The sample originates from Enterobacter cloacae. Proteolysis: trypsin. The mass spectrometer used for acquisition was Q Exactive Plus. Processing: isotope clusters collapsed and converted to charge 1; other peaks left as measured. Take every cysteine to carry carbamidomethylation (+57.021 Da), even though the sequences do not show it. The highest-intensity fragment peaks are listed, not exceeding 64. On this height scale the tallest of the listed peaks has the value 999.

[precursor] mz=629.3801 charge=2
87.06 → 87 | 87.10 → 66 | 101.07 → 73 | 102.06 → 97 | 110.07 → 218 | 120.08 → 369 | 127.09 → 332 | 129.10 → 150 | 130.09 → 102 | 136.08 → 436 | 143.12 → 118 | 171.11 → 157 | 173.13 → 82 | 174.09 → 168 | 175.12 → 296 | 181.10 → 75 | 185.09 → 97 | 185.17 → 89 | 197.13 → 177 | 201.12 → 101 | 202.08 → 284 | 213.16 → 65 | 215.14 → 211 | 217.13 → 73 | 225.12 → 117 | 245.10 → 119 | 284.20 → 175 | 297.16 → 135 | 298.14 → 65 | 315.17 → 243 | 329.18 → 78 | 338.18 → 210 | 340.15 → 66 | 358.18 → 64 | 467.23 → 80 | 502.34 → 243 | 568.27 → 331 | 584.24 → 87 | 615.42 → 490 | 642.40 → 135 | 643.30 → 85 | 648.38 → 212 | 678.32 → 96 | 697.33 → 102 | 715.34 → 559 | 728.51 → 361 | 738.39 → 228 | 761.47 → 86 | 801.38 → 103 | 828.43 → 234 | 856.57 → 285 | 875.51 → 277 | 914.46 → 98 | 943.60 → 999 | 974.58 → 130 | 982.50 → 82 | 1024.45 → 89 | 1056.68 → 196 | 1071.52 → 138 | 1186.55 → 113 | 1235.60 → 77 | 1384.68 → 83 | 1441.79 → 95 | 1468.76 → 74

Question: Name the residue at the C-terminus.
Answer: R = arginine.

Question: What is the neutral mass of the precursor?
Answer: It is 1256.746 Da, since (m/z − 1.00728) × 2 gives that value.

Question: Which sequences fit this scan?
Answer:
1. NSLSQIITLLR	confident, 99%

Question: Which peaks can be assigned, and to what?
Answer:
87.06,a1
101.07,imm(Q)
174.09,a2
175.12,y1
202.08,b2
297.16,b3-H2O
315.17,b3
329.18,internal LSQ
502.34,y4
615.42,y5
728.51,y6
856.57,y7
943.60,y8
1056.68,y9

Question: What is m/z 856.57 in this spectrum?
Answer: It is y7 at m/z 856.57: the last 7 residues (QIITLLR), charge 1+.

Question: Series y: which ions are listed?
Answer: y1, y4, y5, y6, y7, y8 and y9.

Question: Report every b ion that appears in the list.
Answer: b2 and b3.